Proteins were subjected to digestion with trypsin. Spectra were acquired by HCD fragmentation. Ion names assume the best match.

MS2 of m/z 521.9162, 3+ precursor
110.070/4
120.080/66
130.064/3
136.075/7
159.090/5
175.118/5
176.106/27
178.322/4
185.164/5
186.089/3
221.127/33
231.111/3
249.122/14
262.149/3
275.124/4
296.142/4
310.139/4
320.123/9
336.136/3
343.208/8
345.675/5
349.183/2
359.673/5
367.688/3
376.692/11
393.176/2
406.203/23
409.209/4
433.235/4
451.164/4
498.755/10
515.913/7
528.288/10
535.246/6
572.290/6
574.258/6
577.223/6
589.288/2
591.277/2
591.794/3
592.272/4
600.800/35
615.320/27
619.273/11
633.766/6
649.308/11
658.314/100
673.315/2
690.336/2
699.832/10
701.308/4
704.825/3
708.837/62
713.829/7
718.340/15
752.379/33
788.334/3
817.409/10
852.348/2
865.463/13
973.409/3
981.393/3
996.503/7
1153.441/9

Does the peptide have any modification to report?
Modifications to report: none.

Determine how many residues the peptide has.
Peptide length = 14 residues.

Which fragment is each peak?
[(110.070, "imm(H)"), (120.080, "imm(F)"), (175.118, "y1"), (221.127, "a2"), (231.111, "b2-H2O"), (249.122, "b2"), (320.123, "int(DGF)"), (336.136, "int(GFM)"), (343.208, "y3"), (367.688, "y7-H2O²⁺"), (376.692, "y7²⁺"), (433.235, "y8²⁺"), (451.164, "int(DGFM)"), (498.755, "y9²⁺"), (515.913, "prec-H2O³⁺"), (528.288, "y5"), (572.290, "y10²⁺"), (591.794, "y11-H2O²⁺"), (600.800, "y11²⁺"), (615.320, "y6"), (649.308, "y12-H2O²⁺"), (658.314, "y12²⁺"), (699.832, "y13-H2O²⁺"), (708.837, "y13²⁺"), (752.379, "y7"), (865.463, "y8"), (996.503, "y9")]

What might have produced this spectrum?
{"FTDGFMLHSGQPAR": "firm"}

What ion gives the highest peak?
The signal at m/z 658.314 corresponds to y12²⁺, namely the last 12 residues (DGFMLHSGQPAR), charge 2+.

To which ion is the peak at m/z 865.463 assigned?
Ion: y8. m/z: 865.463. Corresponds to the last 8 residues (LHSGQPAR), charge 1+.

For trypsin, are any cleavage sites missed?
Zero missed sites.

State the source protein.
40S ribosomal protein S3 (Rt10032_c19g6211, A0A511KRP3, Rhodotorula toruloides), residues 154 to 167 (other genes whose proteins hold it: 3).